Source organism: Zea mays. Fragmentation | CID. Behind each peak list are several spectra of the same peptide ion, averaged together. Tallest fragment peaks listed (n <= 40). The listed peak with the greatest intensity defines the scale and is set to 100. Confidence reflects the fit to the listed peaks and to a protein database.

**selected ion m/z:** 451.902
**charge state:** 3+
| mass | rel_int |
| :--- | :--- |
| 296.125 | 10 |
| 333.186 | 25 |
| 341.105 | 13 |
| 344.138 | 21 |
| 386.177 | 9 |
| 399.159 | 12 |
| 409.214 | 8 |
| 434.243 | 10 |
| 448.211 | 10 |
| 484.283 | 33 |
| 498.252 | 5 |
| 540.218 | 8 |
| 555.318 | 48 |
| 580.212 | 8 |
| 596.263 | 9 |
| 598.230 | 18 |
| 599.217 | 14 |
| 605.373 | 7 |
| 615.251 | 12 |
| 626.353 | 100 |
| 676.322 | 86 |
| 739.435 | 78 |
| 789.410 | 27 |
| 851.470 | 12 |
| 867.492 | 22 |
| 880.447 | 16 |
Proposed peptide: DNWAQIAASHLK (0.90)
PTMs: none | Calculated mass: 1352.6837 Da | Intensity explained: 53%
Fragment annotation:
ion	m/z
int(ASH)	296.125
int(WAQ)	386.177
int(ASHL)	409.214
y8++	434.243
y4+	484.283
y5+	555.318
b5+	615.251
y6+	626.353
y7+	739.435
y8+	867.492